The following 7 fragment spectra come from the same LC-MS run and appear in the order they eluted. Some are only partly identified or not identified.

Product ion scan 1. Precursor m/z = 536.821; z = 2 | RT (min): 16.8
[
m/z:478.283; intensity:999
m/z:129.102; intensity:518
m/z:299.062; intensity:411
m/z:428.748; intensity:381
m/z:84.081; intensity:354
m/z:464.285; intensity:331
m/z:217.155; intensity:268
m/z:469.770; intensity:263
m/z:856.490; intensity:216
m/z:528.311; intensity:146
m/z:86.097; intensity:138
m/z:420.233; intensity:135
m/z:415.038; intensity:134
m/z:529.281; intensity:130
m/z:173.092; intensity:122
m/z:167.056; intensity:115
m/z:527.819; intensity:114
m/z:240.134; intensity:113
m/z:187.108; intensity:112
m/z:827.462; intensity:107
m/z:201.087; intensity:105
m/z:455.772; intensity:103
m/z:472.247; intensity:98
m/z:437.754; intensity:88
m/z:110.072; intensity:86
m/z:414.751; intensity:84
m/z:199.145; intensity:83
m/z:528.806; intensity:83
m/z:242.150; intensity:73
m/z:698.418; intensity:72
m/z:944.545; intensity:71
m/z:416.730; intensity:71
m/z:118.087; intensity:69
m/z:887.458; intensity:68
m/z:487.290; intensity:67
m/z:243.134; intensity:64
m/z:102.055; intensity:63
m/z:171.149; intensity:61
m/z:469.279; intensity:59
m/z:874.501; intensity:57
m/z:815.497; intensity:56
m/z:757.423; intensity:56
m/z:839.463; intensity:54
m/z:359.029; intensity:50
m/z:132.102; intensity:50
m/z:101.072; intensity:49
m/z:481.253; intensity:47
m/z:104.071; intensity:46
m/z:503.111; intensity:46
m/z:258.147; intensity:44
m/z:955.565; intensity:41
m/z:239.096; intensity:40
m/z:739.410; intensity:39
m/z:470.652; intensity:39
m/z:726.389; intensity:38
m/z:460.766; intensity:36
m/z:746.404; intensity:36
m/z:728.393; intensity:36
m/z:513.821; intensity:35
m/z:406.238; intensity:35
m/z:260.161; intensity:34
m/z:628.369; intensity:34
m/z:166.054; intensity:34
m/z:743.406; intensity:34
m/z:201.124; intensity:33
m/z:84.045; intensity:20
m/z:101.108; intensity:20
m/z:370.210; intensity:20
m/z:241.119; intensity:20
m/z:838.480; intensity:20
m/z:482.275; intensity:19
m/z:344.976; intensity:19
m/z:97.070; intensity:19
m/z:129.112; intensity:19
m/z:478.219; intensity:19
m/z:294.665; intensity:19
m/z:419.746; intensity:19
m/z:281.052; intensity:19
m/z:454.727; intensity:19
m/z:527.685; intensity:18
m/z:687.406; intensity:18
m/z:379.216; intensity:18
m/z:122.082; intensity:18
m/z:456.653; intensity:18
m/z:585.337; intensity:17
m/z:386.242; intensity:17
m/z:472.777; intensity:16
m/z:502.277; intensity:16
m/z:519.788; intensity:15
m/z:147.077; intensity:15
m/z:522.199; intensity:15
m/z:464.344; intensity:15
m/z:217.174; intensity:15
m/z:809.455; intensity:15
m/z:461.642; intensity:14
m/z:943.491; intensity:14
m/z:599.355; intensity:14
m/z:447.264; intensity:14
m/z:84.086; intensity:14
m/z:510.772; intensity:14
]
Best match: KEKNKEVVV (99%)
Protein match: PAS domain-containing serine/threonine-protein kinase (PASK, Q96RG2)
Observed mass: 1071.627 Da
Identified fragments: 84.045: imm(E-H2O); 84.081: imm(K-NH3); 101.108: a1; 102.055: imm(E); 118.087: y1; 199.145: y2-H2O; 217.155: y2; 240.134: b2-H2O; 241.119: b2-NH3; 258.147: b2; 370.210: b6-H2O 2+; 379.216: b6 2+; 386.242: b3; 419.746: b7-H2O 2+; 420.233: b7-NH3 2+; 428.748: b7 2+; 469.279: b8-H2O 2+; 469.770: b8-NH3 2+; 472.777: y8 2+; 478.283: b8 2+; 482.275: b4-H2O; 527.819: p-H2O 2+; 528.311: p-NH3 2+; 687.406: y6; 739.410: b6-H2O; 757.423: b6; 815.497: y7; 838.480: b7-H2O; 839.463: b7-NH3; 856.490: b7; 944.545: y8; 955.565: b8
Another precursor seems to contribute: AEKKQTEQL [z=2] - 132.102: y1; 201.087: b2; 260.161: y2; 585.337: b5; 746.404: y6; 874.501: y7; 943.491: b8

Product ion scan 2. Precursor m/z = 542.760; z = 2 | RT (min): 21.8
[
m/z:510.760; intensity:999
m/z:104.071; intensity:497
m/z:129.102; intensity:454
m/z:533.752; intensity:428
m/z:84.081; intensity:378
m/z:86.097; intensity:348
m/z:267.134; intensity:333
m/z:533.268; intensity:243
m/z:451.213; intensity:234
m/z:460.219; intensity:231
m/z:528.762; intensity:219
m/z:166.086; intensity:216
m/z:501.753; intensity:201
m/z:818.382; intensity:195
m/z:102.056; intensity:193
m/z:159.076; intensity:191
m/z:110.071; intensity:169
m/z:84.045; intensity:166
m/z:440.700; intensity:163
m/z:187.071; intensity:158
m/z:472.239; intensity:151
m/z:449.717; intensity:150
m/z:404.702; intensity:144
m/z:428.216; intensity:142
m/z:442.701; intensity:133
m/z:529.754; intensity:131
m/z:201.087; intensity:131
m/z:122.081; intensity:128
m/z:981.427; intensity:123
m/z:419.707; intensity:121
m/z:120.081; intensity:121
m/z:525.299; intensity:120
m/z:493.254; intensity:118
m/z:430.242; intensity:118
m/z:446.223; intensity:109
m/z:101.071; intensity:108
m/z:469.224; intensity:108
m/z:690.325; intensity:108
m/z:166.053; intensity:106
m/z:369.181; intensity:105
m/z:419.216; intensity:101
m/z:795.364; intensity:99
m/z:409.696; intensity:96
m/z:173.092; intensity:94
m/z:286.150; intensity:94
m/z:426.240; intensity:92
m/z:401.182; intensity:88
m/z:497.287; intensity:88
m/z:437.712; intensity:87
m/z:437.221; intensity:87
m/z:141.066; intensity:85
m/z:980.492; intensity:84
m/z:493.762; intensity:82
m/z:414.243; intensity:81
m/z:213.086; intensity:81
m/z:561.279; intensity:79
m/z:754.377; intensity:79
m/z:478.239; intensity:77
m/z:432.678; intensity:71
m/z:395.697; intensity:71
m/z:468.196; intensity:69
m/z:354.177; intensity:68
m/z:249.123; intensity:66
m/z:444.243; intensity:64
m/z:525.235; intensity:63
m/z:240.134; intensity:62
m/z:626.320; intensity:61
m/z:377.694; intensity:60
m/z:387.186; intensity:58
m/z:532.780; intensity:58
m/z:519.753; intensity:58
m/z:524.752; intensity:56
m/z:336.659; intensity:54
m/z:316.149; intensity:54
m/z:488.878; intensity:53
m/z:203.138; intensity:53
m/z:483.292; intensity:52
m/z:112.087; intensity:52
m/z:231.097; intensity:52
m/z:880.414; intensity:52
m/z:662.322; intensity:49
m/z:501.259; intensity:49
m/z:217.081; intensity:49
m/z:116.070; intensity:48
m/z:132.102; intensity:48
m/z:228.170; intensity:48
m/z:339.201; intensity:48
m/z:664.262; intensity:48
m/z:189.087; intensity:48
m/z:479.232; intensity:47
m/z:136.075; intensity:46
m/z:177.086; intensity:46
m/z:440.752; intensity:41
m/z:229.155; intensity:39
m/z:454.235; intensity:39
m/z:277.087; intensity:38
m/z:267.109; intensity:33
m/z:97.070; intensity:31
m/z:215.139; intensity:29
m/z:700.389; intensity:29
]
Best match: REKM[+15.9949]EQTF (99%)
Protein match: Rho guanine nucleotide exchange factor TIAM2 (TIAM2, Q8IVF5)
Observed mass: 1083.505 Da
Identified fragments: 84.045: imm(E-H2O); 84.081: imm(K-NH3); 101.071: imm(Q); 102.056: imm(E); 112.087: imm(R-NH3); 120.081: imm(F); 166.086: y1; 249.123: y2-H2O; 267.134: y2; 286.150: b2; 336.659: b5-H2O 2+; 401.182: b6-NH3 2+; 409.696: b6 2+; 414.243: b3; 451.213: b7-H2O 2+; 460.219: b7 2+; 510.760: p-CH4SO 2+; 533.752: p-H2O 2+; 561.279: b4; 626.320: b5-CH4SO; 690.325: b5; 818.382: b6

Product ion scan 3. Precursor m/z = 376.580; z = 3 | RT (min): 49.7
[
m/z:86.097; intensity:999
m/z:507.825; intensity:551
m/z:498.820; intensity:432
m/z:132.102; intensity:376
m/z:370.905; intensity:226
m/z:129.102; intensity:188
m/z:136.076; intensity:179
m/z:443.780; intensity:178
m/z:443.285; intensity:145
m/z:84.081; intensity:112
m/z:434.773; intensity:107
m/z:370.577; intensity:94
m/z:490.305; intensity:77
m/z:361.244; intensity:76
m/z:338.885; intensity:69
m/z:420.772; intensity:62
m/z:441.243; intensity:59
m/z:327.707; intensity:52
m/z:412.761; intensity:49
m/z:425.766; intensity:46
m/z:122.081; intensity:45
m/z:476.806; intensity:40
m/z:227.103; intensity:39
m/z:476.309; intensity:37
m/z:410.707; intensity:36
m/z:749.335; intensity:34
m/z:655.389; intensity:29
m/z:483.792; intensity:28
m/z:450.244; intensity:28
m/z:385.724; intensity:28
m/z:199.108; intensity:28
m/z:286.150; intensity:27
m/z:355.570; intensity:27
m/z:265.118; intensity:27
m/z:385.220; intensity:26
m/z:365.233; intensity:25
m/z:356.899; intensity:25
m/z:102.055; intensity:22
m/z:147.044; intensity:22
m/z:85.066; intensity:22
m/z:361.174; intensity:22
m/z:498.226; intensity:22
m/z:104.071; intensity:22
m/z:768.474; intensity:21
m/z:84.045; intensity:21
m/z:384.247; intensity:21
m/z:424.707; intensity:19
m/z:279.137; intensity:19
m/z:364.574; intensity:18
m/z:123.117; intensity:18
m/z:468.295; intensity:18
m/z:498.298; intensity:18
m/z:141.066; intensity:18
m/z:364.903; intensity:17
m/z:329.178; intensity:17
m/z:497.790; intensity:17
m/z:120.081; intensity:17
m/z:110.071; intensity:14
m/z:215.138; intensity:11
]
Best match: REVLRLTKL (99%)
Protein match: Pre-mRNA-processing-splicing factor 8 (PRPF8, Q6P2Q9)
Observed mass: 1126.718 Da
Identified fragments: 84.045: imm(E-H2O); 84.081: imm(K-NH3); 86.097: imm(L/I); 102.055: imm(E); 132.102: y1; 215.138: int(LT); 286.150: b2; 327.707: b5 2+; 361.244: y3; 370.577: p-H2O 3+; 370.905: p-NH3 3+; 384.247: b6 2+; 385.220: b3; 425.766: b7-H2O 2+; 434.773: b7 2+; 490.305: b8-NH3 2+; 498.298: b4; 498.820: b8 2+

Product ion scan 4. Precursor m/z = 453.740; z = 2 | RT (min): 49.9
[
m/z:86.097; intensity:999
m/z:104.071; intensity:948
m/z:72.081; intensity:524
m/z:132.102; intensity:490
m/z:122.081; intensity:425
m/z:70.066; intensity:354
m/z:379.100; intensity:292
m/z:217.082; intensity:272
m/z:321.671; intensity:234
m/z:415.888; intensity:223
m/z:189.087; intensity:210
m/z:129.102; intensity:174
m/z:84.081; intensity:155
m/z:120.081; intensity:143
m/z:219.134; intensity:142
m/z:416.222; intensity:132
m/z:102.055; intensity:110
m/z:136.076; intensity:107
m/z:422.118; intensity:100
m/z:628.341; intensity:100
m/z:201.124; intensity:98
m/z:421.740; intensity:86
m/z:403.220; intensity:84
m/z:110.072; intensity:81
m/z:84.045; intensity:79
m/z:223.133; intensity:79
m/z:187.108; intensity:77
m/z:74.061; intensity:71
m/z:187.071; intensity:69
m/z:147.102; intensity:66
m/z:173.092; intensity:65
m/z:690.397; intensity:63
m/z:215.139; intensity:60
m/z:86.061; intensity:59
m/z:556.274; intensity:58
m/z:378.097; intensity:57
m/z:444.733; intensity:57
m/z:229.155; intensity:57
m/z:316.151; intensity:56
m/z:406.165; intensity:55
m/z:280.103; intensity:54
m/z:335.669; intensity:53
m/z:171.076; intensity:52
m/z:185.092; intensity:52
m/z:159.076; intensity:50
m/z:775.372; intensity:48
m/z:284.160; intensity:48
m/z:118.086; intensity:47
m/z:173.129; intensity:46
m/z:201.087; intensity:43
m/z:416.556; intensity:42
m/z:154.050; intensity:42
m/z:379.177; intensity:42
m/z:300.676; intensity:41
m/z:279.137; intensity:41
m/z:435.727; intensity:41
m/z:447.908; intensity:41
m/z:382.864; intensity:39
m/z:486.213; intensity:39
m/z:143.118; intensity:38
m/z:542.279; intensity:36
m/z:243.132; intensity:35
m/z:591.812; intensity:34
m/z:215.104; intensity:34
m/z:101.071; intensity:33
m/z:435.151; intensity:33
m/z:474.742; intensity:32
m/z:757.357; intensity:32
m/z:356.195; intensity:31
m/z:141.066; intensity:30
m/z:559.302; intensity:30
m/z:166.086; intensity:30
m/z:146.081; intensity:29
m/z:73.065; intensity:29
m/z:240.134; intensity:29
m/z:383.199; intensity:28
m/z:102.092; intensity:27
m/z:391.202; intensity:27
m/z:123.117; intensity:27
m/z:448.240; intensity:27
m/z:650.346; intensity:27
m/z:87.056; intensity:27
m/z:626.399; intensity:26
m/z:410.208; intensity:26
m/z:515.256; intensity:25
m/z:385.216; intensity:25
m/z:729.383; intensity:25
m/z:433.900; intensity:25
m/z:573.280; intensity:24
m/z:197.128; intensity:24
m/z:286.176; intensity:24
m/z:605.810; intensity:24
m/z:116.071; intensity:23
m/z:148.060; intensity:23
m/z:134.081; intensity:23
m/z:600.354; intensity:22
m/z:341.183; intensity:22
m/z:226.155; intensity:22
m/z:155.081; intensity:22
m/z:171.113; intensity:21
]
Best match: SEARAIM[+15.9949]L (80%)
Observed mass: 905.465 Da
Identified fragments: 84.045: imm(E-H2O); 86.097: imm(L/I); 102.055: imm(E); 132.102: y1; 189.087: a2; 215.139: y2-CH4SO; 217.082: b2; 279.137: y2; 421.740: p-CH4SO 2+; 444.733: p-H2O 2+; 515.256: b5; 626.399: y6-CH4SO; 628.341: b6; 690.397: y6; 775.372: b7

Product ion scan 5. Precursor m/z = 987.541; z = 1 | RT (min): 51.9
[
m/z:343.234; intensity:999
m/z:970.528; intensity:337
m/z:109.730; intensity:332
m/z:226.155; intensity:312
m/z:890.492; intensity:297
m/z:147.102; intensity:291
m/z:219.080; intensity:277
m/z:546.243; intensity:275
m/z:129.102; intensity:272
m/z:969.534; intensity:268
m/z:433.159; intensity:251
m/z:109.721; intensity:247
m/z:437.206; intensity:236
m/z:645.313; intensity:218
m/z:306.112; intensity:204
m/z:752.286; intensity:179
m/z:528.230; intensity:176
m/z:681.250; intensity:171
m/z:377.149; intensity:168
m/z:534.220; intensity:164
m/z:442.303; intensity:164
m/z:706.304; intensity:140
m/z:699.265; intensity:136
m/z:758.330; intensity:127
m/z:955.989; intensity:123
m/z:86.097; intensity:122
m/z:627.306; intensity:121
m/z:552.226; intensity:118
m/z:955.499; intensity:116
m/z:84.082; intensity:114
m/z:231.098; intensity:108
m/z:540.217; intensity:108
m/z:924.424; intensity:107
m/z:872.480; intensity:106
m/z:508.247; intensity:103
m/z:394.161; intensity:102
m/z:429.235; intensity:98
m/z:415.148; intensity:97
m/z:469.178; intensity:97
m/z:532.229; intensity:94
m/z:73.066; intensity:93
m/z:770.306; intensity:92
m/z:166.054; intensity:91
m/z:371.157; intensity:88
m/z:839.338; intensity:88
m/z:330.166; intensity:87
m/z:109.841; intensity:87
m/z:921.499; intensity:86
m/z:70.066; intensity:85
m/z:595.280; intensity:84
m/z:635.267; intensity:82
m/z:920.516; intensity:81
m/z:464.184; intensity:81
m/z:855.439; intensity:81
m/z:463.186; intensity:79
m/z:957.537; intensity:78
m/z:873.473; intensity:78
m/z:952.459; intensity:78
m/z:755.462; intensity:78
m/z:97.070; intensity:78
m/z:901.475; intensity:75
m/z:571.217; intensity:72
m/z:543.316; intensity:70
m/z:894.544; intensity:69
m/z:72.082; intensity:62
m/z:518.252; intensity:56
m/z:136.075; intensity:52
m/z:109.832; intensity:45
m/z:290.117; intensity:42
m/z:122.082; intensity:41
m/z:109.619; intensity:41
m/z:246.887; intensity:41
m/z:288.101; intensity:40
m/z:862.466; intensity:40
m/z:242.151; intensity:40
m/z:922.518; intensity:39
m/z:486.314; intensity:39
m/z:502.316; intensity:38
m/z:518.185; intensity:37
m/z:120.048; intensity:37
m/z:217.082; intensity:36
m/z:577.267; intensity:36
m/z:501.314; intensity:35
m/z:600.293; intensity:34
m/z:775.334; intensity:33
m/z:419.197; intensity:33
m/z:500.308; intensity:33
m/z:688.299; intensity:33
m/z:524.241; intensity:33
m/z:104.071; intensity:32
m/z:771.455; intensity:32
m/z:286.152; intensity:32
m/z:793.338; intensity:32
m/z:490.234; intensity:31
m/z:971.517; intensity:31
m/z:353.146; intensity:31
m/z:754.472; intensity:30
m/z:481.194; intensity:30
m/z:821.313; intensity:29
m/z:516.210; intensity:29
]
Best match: SESEIVPKV (90%)
Protein match: HBS1-like protein (HBS1L, Q9Y450)
Observed mass: 986.534 Da
Identified fragments: 70.066: imm(P); 72.082: imm(V); 84.082: imm(K-NH3); 86.097: imm(L/I); 217.082: b2; 330.166: int(SEI); 343.234: y3; 415.148: b4-H2O; 429.235: int(SEIV); 433.159: b4; 442.303: y4; 528.230: b5-H2O; 546.243: b5; 627.306: b6-H2O; 645.313: b6; 771.455: y7; 969.534: p-H2O
Another precursor seems to contribute: TEYSAM[+15.9949]ASL [z=1] - 231.098: b2; 394.161: b3; 437.206: y4; 481.194: b4; 508.247: y5; 595.280: y6; 699.265: b6; 770.306: b7

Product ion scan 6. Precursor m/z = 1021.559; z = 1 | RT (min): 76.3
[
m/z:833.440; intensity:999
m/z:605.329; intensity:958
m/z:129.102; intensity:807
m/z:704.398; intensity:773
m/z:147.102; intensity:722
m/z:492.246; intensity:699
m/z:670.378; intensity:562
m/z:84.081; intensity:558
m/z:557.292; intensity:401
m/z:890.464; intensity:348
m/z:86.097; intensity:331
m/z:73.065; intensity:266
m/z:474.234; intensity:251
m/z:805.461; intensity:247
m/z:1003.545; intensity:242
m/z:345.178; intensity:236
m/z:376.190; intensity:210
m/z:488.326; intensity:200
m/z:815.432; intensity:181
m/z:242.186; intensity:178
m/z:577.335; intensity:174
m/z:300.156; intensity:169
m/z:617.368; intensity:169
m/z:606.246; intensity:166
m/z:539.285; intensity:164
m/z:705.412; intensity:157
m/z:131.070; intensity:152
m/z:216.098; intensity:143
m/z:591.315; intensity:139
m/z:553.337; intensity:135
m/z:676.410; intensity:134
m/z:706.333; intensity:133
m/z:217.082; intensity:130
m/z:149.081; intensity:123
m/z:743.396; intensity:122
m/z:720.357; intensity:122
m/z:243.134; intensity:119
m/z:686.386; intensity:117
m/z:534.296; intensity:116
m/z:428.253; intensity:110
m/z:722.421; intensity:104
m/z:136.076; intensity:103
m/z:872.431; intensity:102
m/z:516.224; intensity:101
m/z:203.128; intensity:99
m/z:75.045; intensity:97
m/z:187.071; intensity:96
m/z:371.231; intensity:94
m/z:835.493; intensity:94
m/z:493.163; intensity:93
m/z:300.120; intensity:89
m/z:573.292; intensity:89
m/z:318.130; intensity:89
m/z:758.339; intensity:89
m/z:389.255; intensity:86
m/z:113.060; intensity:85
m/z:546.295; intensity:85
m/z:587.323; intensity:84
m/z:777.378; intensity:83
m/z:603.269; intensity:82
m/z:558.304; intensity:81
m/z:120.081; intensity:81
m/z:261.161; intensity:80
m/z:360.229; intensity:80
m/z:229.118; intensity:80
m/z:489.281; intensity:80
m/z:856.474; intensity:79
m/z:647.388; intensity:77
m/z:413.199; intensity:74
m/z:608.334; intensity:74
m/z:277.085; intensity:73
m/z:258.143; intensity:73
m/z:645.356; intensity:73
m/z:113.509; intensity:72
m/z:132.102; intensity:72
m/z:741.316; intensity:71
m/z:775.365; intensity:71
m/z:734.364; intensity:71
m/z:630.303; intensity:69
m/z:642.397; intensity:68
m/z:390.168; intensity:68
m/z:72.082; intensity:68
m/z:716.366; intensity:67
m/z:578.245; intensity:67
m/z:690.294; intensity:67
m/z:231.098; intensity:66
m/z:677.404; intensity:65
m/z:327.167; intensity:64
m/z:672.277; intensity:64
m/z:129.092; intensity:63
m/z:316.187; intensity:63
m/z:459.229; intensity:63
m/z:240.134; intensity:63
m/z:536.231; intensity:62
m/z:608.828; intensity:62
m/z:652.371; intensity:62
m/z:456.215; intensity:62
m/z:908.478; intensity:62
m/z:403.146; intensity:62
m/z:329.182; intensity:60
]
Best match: GELKELYGL (98%)
Protein match: Acyl-CoA-binding domain-containing protein 7 (ACBD7, Q8N6N7)
Observed mass: 1020.552 Da
Identified fragments: 84.081: imm(K-NH3); 86.097: imm(L/I); 132.102: y1; 136.076: imm(Y); 187.071: b2; 300.156: b3; 371.231: int(ELK); 428.253: b4; 534.296: int(KELY); 539.285: b5-H2O; 557.292: b5; 652.371: b6-H2O; 670.378: b6; 704.398: y6-H2O; 815.432: b7-H2O; 833.440: b7; 835.493: y7; 890.464: b8; 1003.545: p-H2O

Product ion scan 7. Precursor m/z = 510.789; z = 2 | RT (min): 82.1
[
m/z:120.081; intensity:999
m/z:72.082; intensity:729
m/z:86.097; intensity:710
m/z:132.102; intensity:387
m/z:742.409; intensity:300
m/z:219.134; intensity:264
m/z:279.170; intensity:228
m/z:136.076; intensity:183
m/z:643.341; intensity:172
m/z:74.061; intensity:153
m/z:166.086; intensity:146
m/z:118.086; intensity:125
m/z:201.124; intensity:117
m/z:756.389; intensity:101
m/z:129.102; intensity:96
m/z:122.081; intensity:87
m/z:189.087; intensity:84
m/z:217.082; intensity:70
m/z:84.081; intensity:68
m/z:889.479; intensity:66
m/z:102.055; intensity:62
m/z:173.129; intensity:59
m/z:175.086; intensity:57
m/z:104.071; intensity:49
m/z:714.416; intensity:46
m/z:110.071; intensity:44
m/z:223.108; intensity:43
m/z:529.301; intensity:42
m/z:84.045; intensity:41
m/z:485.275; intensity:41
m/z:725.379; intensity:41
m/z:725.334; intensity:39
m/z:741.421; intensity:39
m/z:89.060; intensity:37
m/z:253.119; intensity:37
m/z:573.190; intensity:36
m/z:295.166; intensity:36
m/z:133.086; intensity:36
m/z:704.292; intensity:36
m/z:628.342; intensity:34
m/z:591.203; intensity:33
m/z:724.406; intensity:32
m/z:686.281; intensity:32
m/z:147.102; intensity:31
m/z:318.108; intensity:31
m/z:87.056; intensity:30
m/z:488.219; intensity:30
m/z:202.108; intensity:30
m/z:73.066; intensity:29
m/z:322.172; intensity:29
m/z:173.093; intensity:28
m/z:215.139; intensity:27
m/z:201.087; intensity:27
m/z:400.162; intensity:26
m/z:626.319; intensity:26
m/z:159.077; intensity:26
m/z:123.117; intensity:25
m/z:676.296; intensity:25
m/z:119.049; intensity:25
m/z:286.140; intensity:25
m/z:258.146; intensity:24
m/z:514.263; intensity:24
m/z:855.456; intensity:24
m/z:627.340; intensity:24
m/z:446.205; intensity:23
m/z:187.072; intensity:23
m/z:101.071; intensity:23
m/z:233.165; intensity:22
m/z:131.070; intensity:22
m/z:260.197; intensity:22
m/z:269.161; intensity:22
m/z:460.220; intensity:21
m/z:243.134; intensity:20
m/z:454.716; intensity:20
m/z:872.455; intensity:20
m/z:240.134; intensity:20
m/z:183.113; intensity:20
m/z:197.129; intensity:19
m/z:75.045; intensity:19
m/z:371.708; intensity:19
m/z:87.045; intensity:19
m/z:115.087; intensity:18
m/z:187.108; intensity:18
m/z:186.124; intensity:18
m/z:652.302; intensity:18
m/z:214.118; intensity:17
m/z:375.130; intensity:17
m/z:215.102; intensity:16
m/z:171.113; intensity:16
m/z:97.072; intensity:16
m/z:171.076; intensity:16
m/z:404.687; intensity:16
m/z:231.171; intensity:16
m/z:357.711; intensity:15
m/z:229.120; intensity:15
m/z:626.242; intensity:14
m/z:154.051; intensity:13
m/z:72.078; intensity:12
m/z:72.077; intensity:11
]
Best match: KETGLNVFL (98%)
Protein match: Mucosa-associated lymphoid tissue lymphoma translocation protein 1 (MALT1, Q9UDY8)
Observed mass: 1019.563 Da
Identified fragments: 72.082: imm(V); 74.061: imm(T); 84.045: imm(E-H2O); 84.081: imm(K-NH3); 86.097: imm(L/I); 87.056: imm(N); 102.055: imm(E); 120.081: imm(F); 132.102: y1; 159.077: int(TG); 171.113: int(GL); 186.124: int(NV-CO); 214.118: int(NV); 240.134: b2-H2O; 258.146: b2; 279.170: y2; 322.172: b6 2+; 371.708: b7 2+; 529.301: b5; 626.319: b6-NH3; 643.341: b6; 714.416: a7; 724.406: b7-H2O; 725.379: b7-NH3; 742.409: b7; 872.455: b8-NH3; 889.479: b8

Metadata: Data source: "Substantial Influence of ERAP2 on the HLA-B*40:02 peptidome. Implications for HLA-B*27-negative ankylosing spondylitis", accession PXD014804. The sample was taken from Homo sapiens. Sample details: strain: HMy2.C1R transfected with HLA-B*40:02; material: B lymphoblastoid cells; extract: HLA class I-bound peptides (W6/32 immunoaffinity, acid elution). These peptides were analyzed without prior protease digestion. MS instrument: Q Exactive | fragmentation: HCD.